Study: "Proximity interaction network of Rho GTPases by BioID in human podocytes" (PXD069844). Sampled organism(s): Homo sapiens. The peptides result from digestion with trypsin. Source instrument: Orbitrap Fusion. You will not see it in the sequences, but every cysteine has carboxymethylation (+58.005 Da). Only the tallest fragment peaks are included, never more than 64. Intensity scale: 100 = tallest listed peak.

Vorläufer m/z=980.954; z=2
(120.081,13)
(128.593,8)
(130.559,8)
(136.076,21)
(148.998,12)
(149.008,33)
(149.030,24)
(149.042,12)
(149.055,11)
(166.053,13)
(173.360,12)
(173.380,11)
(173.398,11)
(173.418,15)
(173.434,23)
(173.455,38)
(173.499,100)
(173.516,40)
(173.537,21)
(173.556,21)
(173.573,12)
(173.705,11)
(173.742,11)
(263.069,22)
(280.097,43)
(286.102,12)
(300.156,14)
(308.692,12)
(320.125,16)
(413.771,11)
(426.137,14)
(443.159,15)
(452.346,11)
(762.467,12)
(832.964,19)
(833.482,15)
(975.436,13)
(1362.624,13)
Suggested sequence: DGFLADQLDPIYVAYNM[Oxidation] (probable, 90%)
Molecular formula: C89H129N19O29S | Calculated monoisotopic mass: 1959.8924 Da | Explained intensity: 25% | Cleavages seen: 5 of 16
Annotation: 120.081: imm F, 136.076: imm Y, 166.053: y1, 263.069: y2-NH3, 280.097: y2, 300.156: int(LAD), 320.125: b3, 426.137: y3-NH3, 443.159: y3, 975.436: b9